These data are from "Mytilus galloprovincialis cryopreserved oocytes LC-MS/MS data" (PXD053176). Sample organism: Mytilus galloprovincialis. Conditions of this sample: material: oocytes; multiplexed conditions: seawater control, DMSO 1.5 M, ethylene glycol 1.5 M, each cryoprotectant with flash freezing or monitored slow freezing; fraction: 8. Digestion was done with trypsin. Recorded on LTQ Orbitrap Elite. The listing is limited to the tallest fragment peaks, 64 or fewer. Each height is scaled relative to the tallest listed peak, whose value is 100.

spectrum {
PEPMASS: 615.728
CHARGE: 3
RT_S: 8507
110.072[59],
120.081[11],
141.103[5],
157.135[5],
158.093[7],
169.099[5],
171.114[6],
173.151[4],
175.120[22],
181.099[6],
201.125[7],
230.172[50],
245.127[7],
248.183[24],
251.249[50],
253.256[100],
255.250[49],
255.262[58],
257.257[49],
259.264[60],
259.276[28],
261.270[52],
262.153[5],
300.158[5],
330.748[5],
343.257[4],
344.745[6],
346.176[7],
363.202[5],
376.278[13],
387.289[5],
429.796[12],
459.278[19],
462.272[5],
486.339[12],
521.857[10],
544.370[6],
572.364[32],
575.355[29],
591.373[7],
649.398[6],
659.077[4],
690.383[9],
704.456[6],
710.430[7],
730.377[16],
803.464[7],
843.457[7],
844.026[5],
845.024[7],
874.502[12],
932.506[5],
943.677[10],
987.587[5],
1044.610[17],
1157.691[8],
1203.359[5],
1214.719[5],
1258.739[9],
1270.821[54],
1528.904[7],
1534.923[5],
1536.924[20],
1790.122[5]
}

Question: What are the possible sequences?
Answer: [TMT6plex]-K[TMT6plex]TLGLALDLVTSR, probability 0.99

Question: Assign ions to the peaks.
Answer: 175.120 y1, 262.153 y2, 363.202 y3, 462.272 y4, 575.355 y5, 690.383 y6, 803.464 y7, 874.502 y8, 987.587 y9, 1044.610 y10, 1157.691 y11, 1258.739 y12, 344.745 b2^2, 429.796 b4^2, 486.339 b5^2, 521.857 b6^2, 1270.821 b8, 158.093 y1-17, 245.127 y2-17, 346.176 y3-17, 300.158 internal ALD, 230.172 intact tag

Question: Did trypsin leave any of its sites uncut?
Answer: Cleavage did not occur after K1; the total is 1.

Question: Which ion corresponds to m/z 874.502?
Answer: The peak at m/z 874.502 belongs to y8, i.e. the last 8 residues (ALDLVTSR), charge 1+.

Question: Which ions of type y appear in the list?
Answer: y1, y2, y3, y4, y5, y6, y7, y8, y9, y10, y11 and y12.